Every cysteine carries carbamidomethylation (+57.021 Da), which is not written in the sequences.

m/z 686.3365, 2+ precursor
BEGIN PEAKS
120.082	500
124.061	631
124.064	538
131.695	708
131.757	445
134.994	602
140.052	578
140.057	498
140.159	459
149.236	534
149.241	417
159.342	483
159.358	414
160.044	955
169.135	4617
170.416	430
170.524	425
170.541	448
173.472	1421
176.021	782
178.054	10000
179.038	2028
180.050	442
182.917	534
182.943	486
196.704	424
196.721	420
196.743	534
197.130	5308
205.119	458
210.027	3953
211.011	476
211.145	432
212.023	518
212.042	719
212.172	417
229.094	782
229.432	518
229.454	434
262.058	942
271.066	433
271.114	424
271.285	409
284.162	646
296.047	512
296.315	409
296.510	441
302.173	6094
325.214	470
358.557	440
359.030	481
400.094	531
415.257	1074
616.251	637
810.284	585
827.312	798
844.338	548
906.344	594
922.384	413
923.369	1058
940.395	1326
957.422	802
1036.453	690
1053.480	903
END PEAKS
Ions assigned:
ion	m/z
y2	205.119
b2	229.094
y3-18	284.162
y3	302.173
y4	415.257
b5	616.251
b8-17	827.312
b8	844.338
b9-17	940.395
b9	957.422
b10-17	1053.480
Peptide: NNSNWNGGILPVS (prob. 0.99)
PTMs: none
Elemental formula: C59H90N18O20
Monoisotopic mass: 1370.6579 Da
Mass error: +0.4 ppm
Explained intensity: 21%
Bonds covered: 6 of 12
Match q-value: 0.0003
Specificity: one end was not made by the enzyme
Residues the ladder does not order: S3-W5, N6-G8, V12-S13

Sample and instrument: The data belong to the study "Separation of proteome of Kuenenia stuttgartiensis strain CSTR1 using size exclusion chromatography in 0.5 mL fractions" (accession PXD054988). Species sampled: Candidatus Kuenenia stuttgartensis. Recorded for this sample: run type: fraction series; strain: CSTR1; material: cell extract; extract: size exclusion fraction F18 (0.5 mL); fraction: F18. Proteins were digested with trypsin. Instrument and fragmentation method: Orbitrap Fusion, HCD.